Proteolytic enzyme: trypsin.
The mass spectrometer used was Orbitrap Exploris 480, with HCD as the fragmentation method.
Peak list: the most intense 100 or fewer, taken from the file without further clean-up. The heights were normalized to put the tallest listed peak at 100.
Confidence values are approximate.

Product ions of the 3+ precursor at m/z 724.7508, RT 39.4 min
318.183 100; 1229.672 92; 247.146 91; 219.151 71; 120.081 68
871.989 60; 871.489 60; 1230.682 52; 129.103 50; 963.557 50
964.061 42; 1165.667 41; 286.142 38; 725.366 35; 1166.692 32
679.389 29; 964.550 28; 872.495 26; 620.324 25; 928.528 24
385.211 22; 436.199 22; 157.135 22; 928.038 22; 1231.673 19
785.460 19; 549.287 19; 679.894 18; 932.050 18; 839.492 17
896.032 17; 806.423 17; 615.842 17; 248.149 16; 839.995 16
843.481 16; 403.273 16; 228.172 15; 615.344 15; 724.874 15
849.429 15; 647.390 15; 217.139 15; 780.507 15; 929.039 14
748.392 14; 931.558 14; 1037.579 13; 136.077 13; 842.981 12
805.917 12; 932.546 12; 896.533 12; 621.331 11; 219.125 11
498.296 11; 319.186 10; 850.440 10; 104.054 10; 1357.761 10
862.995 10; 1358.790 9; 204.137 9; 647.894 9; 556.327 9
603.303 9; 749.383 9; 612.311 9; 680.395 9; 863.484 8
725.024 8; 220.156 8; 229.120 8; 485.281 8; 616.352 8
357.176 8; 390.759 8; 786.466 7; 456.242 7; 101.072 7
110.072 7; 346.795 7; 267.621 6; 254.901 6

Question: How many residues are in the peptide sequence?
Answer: Number of residues: 21.

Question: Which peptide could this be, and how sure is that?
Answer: VFAIGDIVKPGLLTQAIGM(ox)GR, probability 99%

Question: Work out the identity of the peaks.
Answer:
318.18 → b3
1229.67 → y12
247.15 → b2
219.15 → a2
120.08 → imm F
871.99 → y17(2+) iso1
871.49 → y17(2+)
1230.68 → y12 iso1
963.56 → y19(2+)
964.06 → y19(2+) iso1
286.14 → internal IGD
679.39 → y13(2+)
872.50 → y17(2+) iso2
620.32 → y6
385.21 → internal GDIV
436.20 → y4
928.04 → y18(2+)
785.46 → y15(2+)
549.29 → y5
679.89 → y13(2+) iso1
839.49 → y17-64(2+)
896.03 → y18-64(2+)
615.84 → y12(2+) iso1
248.15 → b2 iso1
840.00 → y17-64(2+) iso1
843.48 → y16(2+) iso1
228.17 → internal VK
615.34 → y12(2+)
849.43 → y8
647.39 → y13-64(2+)
748.39 → y7
931.56 → y19-64(2+)
842.98 → y16(2+)
896.53 → y18-64(2+) iso1
621.33 → y6 iso1
319.19 → b3 iso1
104.05 → imm M
1357.76 → y13
647.89 → y13-64(2+) iso1
556.33 → y6-64
603.30 → y6-17
680.40 → y13(2+) iso2
220.16 → a2 iso1
229.12 → internal DI
101.07 → imm Q

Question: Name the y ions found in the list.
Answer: y4, y5, y6, y7, y8, y12, y13, y15, y16, y17, y18 and y19.

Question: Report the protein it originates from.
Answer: Pyridine nucleotide-disulfide oxidoreductase (C3Y92_19830, A0A4P6HQF6, Solidesulfovibrio carbinolicus), residues 642 to 662.

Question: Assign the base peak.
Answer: Identity of m/z 318.183: b3 - the first 3 residues (VFA), charge 1+.

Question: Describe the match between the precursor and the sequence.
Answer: The expected m/z is 724.7452, making the error +7.8 ppm.